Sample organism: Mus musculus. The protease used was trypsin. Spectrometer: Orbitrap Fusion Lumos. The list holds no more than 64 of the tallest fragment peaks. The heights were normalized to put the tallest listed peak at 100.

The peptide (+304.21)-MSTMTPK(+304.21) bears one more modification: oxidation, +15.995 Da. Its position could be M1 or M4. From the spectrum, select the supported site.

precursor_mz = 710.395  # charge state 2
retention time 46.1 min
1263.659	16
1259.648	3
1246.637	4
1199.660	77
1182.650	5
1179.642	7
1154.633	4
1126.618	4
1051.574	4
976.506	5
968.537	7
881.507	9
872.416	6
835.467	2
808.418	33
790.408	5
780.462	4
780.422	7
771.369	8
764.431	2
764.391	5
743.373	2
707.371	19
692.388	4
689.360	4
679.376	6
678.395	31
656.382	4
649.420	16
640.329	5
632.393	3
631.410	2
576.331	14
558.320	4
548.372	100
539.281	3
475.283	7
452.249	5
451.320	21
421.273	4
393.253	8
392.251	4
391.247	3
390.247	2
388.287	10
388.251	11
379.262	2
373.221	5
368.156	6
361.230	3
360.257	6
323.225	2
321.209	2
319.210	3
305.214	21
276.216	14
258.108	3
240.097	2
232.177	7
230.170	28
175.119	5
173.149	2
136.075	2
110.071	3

The modification lies on M1, hence (+304.21)-M(+15.99)STMTPK(+304.21). b3 at 640.329, y5 at 881.507 and y6 at 968.537 can be matched with the modification on M1, but not with it on M4.

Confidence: almost certain, 99%
Matched peaks:
- 305.214: tag ion
- 451.320: y1
- 452.249: b1
- 475.283: b2-CH4SO
- 539.281: b2
- 548.372: y2
- 576.331: b3-CH4SO
- 631.410: y3-H2O
- 632.393: y3-NH3
- 640.329: b3
- 649.420: y3
- 678.395: prec-CH4SO++
- 707.371: b4-CH4SO
- 743.373: a4
- 771.369: b4
- 780.462: y4
- 808.418: b5-CH4SO
- 872.416: b5
- 881.507: y5
- 968.537: y6